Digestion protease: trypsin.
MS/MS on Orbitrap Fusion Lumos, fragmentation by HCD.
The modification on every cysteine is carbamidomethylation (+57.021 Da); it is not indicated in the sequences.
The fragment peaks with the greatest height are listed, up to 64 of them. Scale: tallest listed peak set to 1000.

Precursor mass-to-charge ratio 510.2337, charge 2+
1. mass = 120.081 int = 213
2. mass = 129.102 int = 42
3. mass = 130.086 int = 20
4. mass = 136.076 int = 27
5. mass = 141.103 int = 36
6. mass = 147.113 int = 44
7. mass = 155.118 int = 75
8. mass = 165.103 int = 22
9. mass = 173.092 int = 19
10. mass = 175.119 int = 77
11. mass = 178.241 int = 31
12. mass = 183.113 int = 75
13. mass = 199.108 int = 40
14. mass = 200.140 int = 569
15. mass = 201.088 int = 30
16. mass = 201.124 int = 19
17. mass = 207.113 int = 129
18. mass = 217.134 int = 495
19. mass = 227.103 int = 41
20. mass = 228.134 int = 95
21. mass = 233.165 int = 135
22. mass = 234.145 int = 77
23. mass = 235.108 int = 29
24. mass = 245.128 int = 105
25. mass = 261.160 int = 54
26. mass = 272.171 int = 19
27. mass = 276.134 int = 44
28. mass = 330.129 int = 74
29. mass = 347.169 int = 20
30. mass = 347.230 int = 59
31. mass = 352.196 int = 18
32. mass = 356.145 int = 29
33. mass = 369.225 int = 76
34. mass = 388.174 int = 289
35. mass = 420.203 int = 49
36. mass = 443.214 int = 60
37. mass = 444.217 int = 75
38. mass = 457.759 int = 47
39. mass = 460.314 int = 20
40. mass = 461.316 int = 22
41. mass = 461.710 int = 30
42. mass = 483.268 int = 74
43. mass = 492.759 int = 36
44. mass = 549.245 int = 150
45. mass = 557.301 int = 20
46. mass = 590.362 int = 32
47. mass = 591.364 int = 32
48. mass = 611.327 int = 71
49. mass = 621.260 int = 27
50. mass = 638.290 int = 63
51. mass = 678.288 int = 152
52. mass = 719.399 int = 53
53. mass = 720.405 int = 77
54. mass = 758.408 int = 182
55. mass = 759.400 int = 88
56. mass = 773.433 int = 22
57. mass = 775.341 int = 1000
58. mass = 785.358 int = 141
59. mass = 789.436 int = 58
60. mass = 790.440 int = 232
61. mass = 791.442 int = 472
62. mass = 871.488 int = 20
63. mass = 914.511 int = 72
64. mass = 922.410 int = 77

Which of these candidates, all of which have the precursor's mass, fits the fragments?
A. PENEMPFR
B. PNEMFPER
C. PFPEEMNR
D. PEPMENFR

PFPEEMNR (C). Totals of matched b and y ions: 4 for A, 3 for B, 9 for C and 4 for D.

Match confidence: firm, 99%
Fragment annotation: [(175.119, "y1"), (420.203, "y3"), (549.245, "y4"), (678.288, "y5"), (775.341, "y6"), (388.174, "y6^2"), (922.410, "y7"), (461.710, "y7^2"), (245.128, "b2"), (217.134, "a2"), (199.108, "internal-PE-28"), (227.103, "internal-PE"), (356.145, "internal-PEE"), (120.081, "imm(F)")]